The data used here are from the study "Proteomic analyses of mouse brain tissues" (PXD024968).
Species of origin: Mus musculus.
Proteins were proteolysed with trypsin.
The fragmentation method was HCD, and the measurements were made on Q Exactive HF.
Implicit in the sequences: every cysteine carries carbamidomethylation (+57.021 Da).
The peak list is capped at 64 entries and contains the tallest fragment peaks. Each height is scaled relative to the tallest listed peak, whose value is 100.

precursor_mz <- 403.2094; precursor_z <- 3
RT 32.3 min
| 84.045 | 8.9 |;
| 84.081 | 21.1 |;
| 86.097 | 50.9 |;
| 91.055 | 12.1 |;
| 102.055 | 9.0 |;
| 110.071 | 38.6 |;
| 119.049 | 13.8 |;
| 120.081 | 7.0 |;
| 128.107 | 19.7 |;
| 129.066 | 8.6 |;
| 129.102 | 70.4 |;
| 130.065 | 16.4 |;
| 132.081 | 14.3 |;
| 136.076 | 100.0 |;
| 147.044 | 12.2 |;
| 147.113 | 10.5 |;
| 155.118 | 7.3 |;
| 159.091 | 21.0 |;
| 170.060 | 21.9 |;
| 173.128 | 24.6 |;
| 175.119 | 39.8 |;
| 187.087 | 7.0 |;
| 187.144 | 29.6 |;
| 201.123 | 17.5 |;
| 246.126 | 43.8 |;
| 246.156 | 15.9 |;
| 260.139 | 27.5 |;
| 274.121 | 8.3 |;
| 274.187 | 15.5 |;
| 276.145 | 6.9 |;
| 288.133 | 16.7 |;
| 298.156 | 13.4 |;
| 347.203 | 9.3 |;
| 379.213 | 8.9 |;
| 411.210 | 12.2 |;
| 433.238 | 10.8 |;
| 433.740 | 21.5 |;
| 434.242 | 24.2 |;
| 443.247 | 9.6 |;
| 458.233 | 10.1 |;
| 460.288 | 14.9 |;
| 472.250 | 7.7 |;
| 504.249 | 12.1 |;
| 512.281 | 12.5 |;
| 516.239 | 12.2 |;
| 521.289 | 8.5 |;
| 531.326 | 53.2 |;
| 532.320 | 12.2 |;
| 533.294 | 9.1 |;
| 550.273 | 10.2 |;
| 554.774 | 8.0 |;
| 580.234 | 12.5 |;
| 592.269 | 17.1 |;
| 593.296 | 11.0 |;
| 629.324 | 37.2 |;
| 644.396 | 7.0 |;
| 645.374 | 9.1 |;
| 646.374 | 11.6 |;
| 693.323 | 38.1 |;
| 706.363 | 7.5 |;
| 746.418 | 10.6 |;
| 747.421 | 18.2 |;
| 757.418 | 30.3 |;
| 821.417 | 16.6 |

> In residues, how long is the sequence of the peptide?
9 residues.

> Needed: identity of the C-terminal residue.
Arginine, i.e. R.

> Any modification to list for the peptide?
Yes, the peptide bears oxidation on M8.

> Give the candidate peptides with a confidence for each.
VTWKLEEM[Oxidation]R
Match confidence: firm, 99%
Other possibilities: none in contention

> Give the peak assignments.
84.05 → E-18 immonium
84.08 → K-17 immonium
86.10 → L/I immonium
102.06 → E immonium
159.09 → W immonium
173.13 → a(2)
175.12 → y(1)
201.12 → b(2)
379.21 → b(6)^2
411.21 → y(6)^2
472.25 → y(7)-64^2
504.25 → y(7)^2
516.24 → y(4)-64
554.77 → y(8)^2
580.23 → y(4)
629.32 → y(5)-64
693.32 → y(5)
757.42 → b(6)
821.42 → y(6)

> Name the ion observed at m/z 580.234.
m/z 580.234 corresponds to y(4), i.e. the last 4 residues (EEMR), charge 1+.

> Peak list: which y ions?
y1, y4, y5, y6, y7 and y8.

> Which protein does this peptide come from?
Titin (Ttn, A2ASS6), residues 30468 to 30476.